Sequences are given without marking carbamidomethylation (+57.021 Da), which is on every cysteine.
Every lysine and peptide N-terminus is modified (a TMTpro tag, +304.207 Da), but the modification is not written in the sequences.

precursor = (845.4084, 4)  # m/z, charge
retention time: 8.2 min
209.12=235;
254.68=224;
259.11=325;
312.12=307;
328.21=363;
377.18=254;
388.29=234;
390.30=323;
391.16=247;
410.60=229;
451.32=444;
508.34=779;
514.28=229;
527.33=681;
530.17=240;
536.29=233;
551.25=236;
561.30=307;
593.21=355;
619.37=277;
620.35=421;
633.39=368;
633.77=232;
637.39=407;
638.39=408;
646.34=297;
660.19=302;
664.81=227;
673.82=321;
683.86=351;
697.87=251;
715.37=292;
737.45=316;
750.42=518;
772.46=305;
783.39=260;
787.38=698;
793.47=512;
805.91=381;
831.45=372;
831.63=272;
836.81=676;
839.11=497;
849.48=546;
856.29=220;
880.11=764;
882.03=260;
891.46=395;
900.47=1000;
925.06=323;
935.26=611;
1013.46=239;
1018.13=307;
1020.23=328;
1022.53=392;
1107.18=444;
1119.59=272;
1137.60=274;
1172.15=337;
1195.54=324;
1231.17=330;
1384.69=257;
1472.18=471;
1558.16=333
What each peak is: y2 508.34, b5 849.48, b4 750.42, y5 793.47, y26-H2O^2 1472.18, y1 451.32, y3-NH3 620.35, y3 637.39, a1 390.30, y3-H2O 619.37, y2^2 254.68
Proposed sequence: LTCAVGDGGNDVSM[+15.9949]IQESDCGVGVEGK
ID confidence: low
Other candidates: none
Observed mass: 3377.604 Da

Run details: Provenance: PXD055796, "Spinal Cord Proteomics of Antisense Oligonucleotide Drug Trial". Sample source (organism): Homo sapiens. Conditions of this sample: run type: fraction series; material: spinal cord tissue; extract: high-pH reversed-phase peptide fraction; fraction: 55. The proteins underwent trypsin digestion. The mass spectrometer used was Orbitrap Astral, with HCD as the fragmentation method.